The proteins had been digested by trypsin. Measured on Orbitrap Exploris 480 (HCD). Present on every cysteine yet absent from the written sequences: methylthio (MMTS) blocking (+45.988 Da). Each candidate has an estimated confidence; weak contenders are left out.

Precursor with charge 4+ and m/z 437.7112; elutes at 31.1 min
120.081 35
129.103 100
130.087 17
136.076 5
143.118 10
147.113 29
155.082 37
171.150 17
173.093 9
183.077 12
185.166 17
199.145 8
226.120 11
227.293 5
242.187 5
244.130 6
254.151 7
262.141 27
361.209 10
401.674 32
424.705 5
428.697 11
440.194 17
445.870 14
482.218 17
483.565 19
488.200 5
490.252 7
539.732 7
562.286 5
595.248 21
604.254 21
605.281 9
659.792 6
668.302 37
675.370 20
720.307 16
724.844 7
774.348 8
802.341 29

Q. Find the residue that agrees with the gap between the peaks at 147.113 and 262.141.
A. The residue mass of aspartate (D) is 115.027, which matches the gap of 115.028.

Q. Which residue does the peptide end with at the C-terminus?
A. Lysine, symbol K.

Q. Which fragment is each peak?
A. {"147.113": "y1 +K", "262.141": "y2 +D", "361.209": "y3 +V", "490.252": "y4 +E", "605.281": "y5 +D", "720.307": "y6 +D", "424.705": "y7(2+) +K", "482.218": "y8(2+) +D", "539.732": "y9(2+) +D", "604.254": "y10(2+) +E", "668.302": "y11(2+) +K", "445.870": "y11(3+)", "724.844": "y12(2+) +I", "483.565": "y12(3+)", "129.103": "y1-H2O", "130.087": "y1-NH3", "244.130": "y2-H2O", "595.248": "y10-H2O(2+)", "659.792": "y11-NH3(2+)", "183.077": "b2-H2O", "173.093": "a2", "242.187": "int IK", "488.200": "int KEDD"}

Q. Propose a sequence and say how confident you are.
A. {"EAVIKEDDKDDEVDK": "confident, 99%"}

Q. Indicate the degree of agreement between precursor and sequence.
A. The mass error is -0.1 ppm, as the calculated m/z is 437.7113.

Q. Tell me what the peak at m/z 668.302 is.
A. The ion at m/z 668.302 is y11(2+), corresponding to the last 11 residues (KEDDKDDEVDK), charge 2+.

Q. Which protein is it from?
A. Translocase of chloroplast 159, chloroplastic (TOC159, O81283), residues 494 to 508; it is shared, with other genes numbering 4.

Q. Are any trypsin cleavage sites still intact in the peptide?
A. missed=2; after K5 and K9.